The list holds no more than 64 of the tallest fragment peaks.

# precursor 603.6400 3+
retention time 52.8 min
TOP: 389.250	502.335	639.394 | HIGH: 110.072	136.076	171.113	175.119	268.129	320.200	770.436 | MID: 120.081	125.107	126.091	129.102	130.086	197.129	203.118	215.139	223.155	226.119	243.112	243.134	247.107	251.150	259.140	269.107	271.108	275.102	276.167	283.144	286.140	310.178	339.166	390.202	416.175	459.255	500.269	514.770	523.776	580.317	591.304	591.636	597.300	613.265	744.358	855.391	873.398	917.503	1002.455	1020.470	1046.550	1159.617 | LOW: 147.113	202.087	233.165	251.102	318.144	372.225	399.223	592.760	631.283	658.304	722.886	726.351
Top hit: [Carbamyl]-QYADKLEFMHILTR selected as M+1 (0.90)
Mods: carbamylation on the N-terminus | Chemical formula: C81H126N22O23S | Bonds covered: 9 of 13 | Taxon: Homo sapiens | Observed mass: 1807.898 Da (M+1 peak) | Stretches of unproven order: Q1-K5
Fragment annotation:
- y4, 502.34
- y5, 639.39
- y3, 389.25
- Imm-H, 110.07
- y5^2, 320.20
- Imm-Y, 136.08
- y1, 175.12
- y6, 770.44
- y7, 917.50
- Imm-F, 120.08
- y8, 1046.55
- y9^2, 580.32
- LT internal, 215.14
- y8-18^2, 514.77
- HI-28 internal, 223.16
- y2, 276.17
- LE internal, 243.13
- y7^2, 459.26
- y2-17, 259.14
- b8-18, 1020.47
- HI internal, 251.15
- LT-18 internal, 197.13
- MH internal, 269.11
- y8^2, 523.78
- FMH internal, 416.18
- LEF internal, 390.20
- y3-17, 372.23
- b5-18, 631.28

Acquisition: Sample species: Homo sapiens. Cleaved with trypsin. Fragmentation was carried out by HCD.